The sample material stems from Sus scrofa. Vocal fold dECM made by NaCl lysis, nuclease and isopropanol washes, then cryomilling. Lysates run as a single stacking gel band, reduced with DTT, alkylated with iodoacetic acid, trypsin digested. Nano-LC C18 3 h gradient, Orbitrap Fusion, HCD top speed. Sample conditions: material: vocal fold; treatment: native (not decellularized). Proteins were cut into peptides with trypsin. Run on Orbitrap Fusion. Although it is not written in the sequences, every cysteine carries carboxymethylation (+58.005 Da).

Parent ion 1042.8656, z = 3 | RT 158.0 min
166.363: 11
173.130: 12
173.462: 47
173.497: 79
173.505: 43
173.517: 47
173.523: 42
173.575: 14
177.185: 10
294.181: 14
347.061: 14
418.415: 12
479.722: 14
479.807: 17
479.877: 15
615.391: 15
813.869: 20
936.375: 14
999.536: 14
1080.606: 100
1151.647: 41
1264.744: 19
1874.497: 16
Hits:
* NASSLCTSNPNSPITVFAIAPSFAGIFLTK (prob. 60%)
* something unlisted (prob. 40%)
Assignments: 1080.606 is y10, 1151.647 is y11, 1264.744 is y12, 936.375 is b9